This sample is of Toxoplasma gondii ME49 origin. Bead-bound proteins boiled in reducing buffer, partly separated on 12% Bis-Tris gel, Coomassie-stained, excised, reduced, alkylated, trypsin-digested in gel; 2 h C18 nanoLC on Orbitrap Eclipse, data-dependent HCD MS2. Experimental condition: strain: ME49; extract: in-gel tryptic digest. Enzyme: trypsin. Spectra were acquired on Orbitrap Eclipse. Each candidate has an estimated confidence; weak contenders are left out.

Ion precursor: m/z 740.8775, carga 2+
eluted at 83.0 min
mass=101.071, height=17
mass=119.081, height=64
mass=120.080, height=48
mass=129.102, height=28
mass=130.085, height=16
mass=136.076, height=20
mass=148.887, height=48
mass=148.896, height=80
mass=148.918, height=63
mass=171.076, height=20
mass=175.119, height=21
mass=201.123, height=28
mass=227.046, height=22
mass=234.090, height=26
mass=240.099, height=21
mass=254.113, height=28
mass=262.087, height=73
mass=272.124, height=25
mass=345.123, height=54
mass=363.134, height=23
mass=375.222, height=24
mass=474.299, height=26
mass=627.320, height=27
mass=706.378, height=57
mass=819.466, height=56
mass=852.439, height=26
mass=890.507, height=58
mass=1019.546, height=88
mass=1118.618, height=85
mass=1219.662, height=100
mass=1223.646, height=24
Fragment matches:
y3 +VEK	375.222
y4 +V	474.299
y6 +MT	706.378
y7 +L	819.466
y8 +A	890.507
y9 +E	1019.546
y10 +V	1118.618
y11 +T	1219.662
b2 +TC[+57.0215]	262.087
b3 +T	363.134
y1-H2O	129.102
y1-NH3	130.085
b3-H2O	345.123
a2	234.090
TV internal	201.123
Suggested sequence: TC[+57.0215]TVEALMTVVEK (prob. 90%)
Calculated monoisotopic mass: 1479.7313 Da
Mass error: +6.2 ppm
Bonds covered: 8 of 12
Organism: Toxoplasma gondii
Observed mass: 1479.740 Da
Order not fixed by the main ion series: T1-C2, M8-T9, V11-K13